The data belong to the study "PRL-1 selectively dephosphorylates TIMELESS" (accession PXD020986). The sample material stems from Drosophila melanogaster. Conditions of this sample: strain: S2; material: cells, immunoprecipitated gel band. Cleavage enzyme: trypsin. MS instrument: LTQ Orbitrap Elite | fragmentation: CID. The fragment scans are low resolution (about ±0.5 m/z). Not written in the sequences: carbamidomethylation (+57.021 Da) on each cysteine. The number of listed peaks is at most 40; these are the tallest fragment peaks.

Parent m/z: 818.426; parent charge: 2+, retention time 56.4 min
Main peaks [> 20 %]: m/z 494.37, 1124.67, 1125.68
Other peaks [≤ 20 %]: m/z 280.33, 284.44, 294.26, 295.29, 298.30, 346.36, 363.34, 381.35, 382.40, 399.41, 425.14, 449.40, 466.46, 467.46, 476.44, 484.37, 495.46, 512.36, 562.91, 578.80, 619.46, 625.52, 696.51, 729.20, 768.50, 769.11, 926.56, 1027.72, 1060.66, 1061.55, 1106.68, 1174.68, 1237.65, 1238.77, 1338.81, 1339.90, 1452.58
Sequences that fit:
  SPLTIPTTSLTEM[+15.9949]TK - 90%
Modified residues: oxidation on M13
Elemental formula: C70H122N16O26S
Backbone bonds with an ion: 3 of 14
Protein: Protein timeless (tim, P49021)
Organism: Drosophila melanogaster
Measured neutral mass: 1634.837 Da
Order taken from the database: S1-L3, P6-K15
Peak labels: {"y10": 1124.67, "y10 13C": 1125.68, "b5-H2O": 494.37, "b4-H2O": 381.35, "y11": 1237.65, "a5": 484.37, "b5": 512.36, "b5-H2O 13C": 495.46, "b4": 399.41, "y12": 1338.81, "b3-H2O": 280.33, "y10^2": 562.91, "y12 13C": 1339.90, "y11 13C": 1238.77, "b3": 298.30, "b4-H2O 13C": 382.40, "y10-H2O": 1106.68}